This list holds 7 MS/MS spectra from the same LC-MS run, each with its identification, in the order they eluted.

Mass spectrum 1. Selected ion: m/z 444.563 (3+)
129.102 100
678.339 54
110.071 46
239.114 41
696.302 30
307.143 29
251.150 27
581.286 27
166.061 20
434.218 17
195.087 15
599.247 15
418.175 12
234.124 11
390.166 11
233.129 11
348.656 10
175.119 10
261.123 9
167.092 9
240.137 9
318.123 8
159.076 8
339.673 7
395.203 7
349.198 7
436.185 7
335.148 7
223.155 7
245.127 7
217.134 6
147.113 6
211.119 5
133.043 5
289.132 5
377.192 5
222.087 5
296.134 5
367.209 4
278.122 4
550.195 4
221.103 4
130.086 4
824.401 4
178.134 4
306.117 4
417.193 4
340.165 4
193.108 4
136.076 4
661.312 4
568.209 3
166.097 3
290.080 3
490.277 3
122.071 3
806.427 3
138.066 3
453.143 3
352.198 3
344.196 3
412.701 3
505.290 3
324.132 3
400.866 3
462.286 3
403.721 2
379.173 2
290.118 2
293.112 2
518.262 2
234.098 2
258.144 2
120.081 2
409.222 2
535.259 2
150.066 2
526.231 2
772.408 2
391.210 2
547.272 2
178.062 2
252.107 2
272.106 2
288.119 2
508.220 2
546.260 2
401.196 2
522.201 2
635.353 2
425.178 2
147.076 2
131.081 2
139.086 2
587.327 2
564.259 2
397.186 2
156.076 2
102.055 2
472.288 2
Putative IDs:
1. IHTGVKPYEC[+57.0215]K (confidence 99%)
PTMs: carbamidomethylation on C10; Explained intensity: 46%; Bonds covered: 9 of 10; Order not shown by the fragments: I1-H2
Interpreted peaks:
147.113,y1
307.143,y2
436.185,y3
599.247,y4
696.302,y5
348.656,y5^2+
824.401,y6
412.701,y6^2+
251.150,b2
352.198,b3
409.222,b4
129.102,y1-H2O
130.086,y1-NH3
289.132,y2-H2O
290.118,y2-NH3
418.175,y3-H2O
391.210,b4-H2O
490.277,b5-H2O
223.155,a2
258.144,internal-TGV
296.134,internal-HTG
390.166,internal-PYE
395.203,internal-HTGV
453.143,internal-YEC[+57.0215]
518.262,internal-KPYE
550.195,internal-PYEC[+57.0215]
102.055,immonium E
110.071,immonium H
133.043,immonium C(cam)
136.076,immonium Y

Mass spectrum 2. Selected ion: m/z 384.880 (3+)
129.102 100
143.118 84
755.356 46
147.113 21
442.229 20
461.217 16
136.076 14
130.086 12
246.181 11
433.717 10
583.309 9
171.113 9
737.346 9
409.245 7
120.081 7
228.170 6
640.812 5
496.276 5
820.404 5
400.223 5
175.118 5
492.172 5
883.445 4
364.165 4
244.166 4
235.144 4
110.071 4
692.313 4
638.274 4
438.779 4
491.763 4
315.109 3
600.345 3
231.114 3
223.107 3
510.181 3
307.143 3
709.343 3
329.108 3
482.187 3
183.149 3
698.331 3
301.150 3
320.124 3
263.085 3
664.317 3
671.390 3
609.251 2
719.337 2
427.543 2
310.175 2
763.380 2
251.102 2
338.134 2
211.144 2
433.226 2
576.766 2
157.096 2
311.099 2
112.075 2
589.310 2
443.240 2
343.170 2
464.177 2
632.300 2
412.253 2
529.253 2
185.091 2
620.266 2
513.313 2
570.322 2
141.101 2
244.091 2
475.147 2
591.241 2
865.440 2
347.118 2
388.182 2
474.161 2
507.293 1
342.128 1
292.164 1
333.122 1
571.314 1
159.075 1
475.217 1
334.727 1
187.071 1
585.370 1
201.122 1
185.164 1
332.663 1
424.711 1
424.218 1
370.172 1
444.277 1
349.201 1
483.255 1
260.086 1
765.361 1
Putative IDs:
1. GIVKGDSSYVK (confidence 99%)
PTMs: none; Explained intensity: 69%; Bonds covered: 9 of 10; Order not shown by the fragments: G1-I2
Interpreted peaks:
147.113,y1
246.181,y2
409.245,y3
496.276,y4
583.309,y5
698.331,y6
755.356,y7
883.445,y8
442.229,y8^2+
491.763,y9^2+
171.113,b2
570.322,b6
129.102,y1-H2O
130.086,y1-NH3
228.170,y2-H2O
737.346,y7-H2O
865.440,y8-H2O
433.226,y8-H2O^2+
433.717,y8-NH3^2+
483.255,y9-NH3^2+
143.118,a2
223.107,internal-SY-CO
251.102,internal-SY
260.086,internal-GDS
301.150,internal-KGD
320.124,internal-SSY-H2O
338.134,internal-SSY
347.118,internal-GDSS
388.182,internal-KGDS
136.076,immonium Y

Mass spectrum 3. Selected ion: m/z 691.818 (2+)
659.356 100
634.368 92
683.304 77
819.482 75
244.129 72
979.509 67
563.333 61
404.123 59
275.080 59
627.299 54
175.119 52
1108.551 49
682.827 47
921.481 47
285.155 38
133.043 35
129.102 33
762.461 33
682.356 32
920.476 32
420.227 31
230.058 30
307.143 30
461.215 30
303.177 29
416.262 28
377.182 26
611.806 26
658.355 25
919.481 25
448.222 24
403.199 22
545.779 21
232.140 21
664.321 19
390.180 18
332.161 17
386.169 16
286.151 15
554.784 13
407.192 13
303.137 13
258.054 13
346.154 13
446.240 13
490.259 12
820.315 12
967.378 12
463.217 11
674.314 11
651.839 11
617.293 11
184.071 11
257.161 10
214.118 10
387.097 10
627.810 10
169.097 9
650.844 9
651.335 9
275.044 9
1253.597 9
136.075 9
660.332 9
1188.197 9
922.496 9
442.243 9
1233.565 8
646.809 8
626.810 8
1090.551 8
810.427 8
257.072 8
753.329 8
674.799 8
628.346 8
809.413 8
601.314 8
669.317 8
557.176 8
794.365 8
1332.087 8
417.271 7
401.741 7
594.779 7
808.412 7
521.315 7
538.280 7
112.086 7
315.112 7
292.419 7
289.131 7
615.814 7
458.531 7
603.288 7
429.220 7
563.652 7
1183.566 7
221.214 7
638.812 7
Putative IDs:
1. C[+57.0215]NEC[+57.0215]GKAFIQR (confidence 99%)
PTMs: carbamidomethylation on C1 and carbamidomethylation on C4; Explained intensity: 43%; Bonds covered: 10 of 10; Order not shown by the fragments: none
Interpreted peaks:
175.119,y1
303.177,y2
416.262,y3
563.333,y4
634.368,y5
762.461,y6
819.482,y7
979.509,y8
490.259,y8^2+
1108.551,y9
554.784,y9^2+
611.806,y10^2+
275.080,b2
404.123,b3
820.315,b7
967.378,b8
286.151,y2-NH3
1090.551,y9-H2O
545.779,y9-H2O^2+
603.288,y10-NH3^2+
257.072,b2-H2O
258.054,b2-NH3
387.097,b3-NH3
133.043,a1
683.304,precursor-NH3^2+
257.161,internal-GKA
346.154,internal-C[+57.0215]GK
112.086,immonium R-NH3

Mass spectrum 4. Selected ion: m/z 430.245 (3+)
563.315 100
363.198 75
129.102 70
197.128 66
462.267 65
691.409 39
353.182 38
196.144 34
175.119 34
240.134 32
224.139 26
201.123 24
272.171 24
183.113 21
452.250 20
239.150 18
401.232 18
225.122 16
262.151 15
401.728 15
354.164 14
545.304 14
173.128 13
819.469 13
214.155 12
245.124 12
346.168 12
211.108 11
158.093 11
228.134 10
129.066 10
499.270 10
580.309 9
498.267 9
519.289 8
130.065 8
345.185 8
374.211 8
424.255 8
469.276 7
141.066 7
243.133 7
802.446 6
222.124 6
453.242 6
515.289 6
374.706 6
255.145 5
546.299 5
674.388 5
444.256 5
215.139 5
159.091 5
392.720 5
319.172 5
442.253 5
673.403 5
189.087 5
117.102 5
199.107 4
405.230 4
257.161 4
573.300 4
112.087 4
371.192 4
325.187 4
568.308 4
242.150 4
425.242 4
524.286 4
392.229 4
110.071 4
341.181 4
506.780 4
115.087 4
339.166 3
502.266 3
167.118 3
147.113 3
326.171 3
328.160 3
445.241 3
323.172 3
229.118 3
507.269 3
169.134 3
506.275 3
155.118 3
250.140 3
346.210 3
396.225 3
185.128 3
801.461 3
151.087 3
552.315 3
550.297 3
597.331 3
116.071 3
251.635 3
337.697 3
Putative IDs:
1. QLEVQKTVTSR (confidence 99%)
PTMs: none; Explained intensity: 61%; Bonds covered: 9 of 10; Order not shown by the fragments: Q1-L2
Interpreted peaks:
175.119,y1
262.151,y2
363.198,y3
462.267,y4
563.315,y5
691.409,y6
346.210,y6^2+
819.469,y7
242.150,b2
371.192,b3
158.093,y1-NH3
245.124,y2-NH3
345.185,y3-H2O
346.168,y3-NH3
444.256,y4-H2O
445.241,y4-NH3
545.304,y5-H2O
673.403,y6-H2O
674.388,y6-NH3
337.697,y6-NH3^2+
801.461,y7-H2O
802.446,y7-NH3
401.232,y7-H2O^2+
401.728,y7-NH3^2+
515.289,y9-H2O^2+
224.139,b2-H2O
225.122,b2-NH3
353.182,b3-H2O
354.164,b3-NH3
452.250,b4-H2O
580.309,b5-H2O
405.230,b7-H2O^2+
214.155,a2
173.128,internal-TV-CO
183.113,internal-TV-H2O
189.087,internal-TS
201.123,internal-TV
211.108,internal-EV-H2O
215.139,internal-LE-CO
228.134,internal-VQ
229.118,internal-EV
243.133,internal-LE
257.161,internal-QK
112.087,immonium R-NH3

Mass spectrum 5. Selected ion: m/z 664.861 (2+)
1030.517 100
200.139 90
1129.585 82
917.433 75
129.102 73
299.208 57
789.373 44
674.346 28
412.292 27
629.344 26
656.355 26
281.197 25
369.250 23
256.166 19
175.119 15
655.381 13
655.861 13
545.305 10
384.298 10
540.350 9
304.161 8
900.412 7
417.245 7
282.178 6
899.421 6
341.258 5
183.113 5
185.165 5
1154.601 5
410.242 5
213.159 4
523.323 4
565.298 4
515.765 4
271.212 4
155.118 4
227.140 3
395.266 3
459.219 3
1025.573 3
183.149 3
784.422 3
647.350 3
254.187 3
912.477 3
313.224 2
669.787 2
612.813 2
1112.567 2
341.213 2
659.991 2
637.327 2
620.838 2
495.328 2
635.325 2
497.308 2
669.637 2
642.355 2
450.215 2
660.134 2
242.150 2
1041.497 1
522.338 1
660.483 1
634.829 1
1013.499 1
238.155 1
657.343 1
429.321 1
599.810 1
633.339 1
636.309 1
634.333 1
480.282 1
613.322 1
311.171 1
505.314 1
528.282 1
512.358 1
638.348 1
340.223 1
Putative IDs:
1. AKVIQDEQLER (confidence 99%)
PTMs: none; Explained intensity: 80%; Bonds covered: 10 of 10; Order not shown by the fragments: none
Interpreted peaks:
175.119,y1
304.161,y2
417.245,y3
545.305,y4
674.346,y5
789.373,y6
917.433,y7
459.219,y7^2+
1030.517,y8
515.765,y8^2+
1129.585,y9
565.298,y9^2+
629.344,y10^2+
200.139,b2
299.208,b3
412.292,b4
540.350,b5
655.381,b6
784.422,b7
912.477,b8
1154.601,b10
528.282,y4-NH3
899.421,y7-H2O
900.412,y7-NH3
450.215,y7-H2O^2+
1013.499,y8-NH3
1112.567,y9-NH3
183.113,b2-NH3
281.197,b3-H2O
282.178,b3-NH3
395.266,b4-NH3
522.338,b5-H2O
523.323,b5-NH3
638.348,b6-NH3
271.212,a3
384.298,a4
512.358,a5
655.861,precursor-H2O^2+
656.355,precursor-NH3^2+
185.165,internal-VI-CO
213.159,internal-VI
242.150,internal-IQ

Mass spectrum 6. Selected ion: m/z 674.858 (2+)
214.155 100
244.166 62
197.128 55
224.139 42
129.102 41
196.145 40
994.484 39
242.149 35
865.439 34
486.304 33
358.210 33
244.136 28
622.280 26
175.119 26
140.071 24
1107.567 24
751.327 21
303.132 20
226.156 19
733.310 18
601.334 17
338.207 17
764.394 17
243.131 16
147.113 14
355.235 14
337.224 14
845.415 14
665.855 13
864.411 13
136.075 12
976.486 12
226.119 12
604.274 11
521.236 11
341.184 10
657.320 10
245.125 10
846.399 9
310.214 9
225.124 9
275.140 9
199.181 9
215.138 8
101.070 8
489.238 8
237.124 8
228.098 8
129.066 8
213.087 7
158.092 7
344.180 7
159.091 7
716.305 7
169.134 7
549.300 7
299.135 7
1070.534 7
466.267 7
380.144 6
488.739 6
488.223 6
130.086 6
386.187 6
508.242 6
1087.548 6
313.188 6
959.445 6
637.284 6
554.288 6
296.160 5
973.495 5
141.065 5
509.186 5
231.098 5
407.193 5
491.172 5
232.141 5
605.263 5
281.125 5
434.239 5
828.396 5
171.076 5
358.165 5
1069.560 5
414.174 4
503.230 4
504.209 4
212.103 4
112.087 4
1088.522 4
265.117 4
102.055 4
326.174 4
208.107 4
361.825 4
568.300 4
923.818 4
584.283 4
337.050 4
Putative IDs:
1. QLIETYDKNPK (confidence 99%)
PTMs: none; Explained intensity: 56%; Bonds covered: 9 of 10; Order not shown by the fragments: Q1-L2
Interpreted peaks:
147.113,y1
244.166,y2
358.210,y3
486.304,y4
601.334,y5
764.394,y6
865.439,y7
994.484,y8
1107.567,y9
554.288,y9^2+
242.149,b2
355.235,b3
129.102,y1-H2O
130.086,y1-NH3
226.156,y2-H2O
341.184,y3-NH3
488.739,y8-H2O^2+
489.238,y8-NH3^2+
224.139,b2-H2O
225.124,b2-NH3
337.224,b3-H2O
338.207,b3-NH3
466.267,b4-H2O
568.300,b5-NH3
973.495,b8-H2O
1087.548,b9-H2O
1088.522,b9-NH3
101.070,a1
214.155,a2
665.855,precursor-H2O^2+
212.103,internal-NP
213.087,internal-ET-H2O
231.098,internal-ET
237.124,internal-TY-CO
265.117,internal-TY
326.174,internal-IET-H2O
344.180,internal-IET
380.144,internal-TYD
407.193,internal-YDK
508.242,internal-TYDK
509.186,internal-ETYD
521.236,internal-YDKN
102.055,immonium E
136.075,immonium Y

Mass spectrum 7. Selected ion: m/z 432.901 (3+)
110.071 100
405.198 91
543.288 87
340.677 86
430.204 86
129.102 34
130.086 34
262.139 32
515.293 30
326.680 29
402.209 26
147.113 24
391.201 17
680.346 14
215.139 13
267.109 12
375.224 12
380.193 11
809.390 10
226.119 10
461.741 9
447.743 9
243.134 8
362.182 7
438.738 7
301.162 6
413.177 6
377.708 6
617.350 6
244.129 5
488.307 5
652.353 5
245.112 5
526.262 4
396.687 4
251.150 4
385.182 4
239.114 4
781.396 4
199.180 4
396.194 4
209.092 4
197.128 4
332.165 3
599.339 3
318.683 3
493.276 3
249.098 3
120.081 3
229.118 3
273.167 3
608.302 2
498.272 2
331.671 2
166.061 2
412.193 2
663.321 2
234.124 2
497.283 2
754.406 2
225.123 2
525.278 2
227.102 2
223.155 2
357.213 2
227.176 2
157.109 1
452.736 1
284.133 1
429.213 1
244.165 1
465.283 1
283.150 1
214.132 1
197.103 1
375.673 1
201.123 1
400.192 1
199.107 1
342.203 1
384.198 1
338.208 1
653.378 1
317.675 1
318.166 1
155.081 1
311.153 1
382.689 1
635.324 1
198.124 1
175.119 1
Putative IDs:
1. RGSELHEIIDK (confidence 99%)
PTMs: none; Explained intensity: 87%; Bonds covered: 9 of 10; Order not shown by the fragments: R1-G2
Interpreted peaks:
147.113,y1
262.139,y2
375.224,y3
488.307,y4
617.350,y5
754.406,y6
377.708,y6^2+
214.132,b2
301.162,b3
430.204,b4
543.288,b5
680.346,b6
340.677,b6^2+
809.390,b7
405.198,b7^2+
461.741,b8^2+
129.102,y1-H2O
130.086,y1-NH3
244.129,y2-H2O
245.112,y2-NH3
357.213,y3-H2O
599.339,y5-H2O
197.103,b2-NH3
283.150,b3-H2O
284.133,b3-NH3
412.193,b4-H2O
413.177,b4-NH3
525.278,b5-H2O
526.262,b5-NH3
663.321,b6-NH3
331.671,b6-H2O^2+
332.165,b6-NH3^2+
396.194,b7-H2O^2+
396.687,b7-NH3^2+
452.736,b8-H2O^2+
273.167,a3
402.209,a4
515.293,a5
652.353,a6
781.396,a7
199.180,internal-II-CO
201.123,internal-ID-CO
215.139,internal-EL-CO
223.155,internal-LH-CO
225.123,internal-EL-H2O
227.176,internal-II
229.118,internal-ID
239.114,internal-HE-CO
243.134,internal-EL
249.098,internal-HE-H2O
251.150,internal-LH
267.109,internal-HE
342.203,internal-IID
362.182,internal-ELH-H2O
380.193,internal-ELH
493.276,internal-LHEI
110.071,immonium H

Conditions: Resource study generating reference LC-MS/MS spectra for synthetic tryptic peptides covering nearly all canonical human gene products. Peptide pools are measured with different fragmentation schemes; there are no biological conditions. The technique used to fragment the peptides was HCD. Source: synthetic peptides.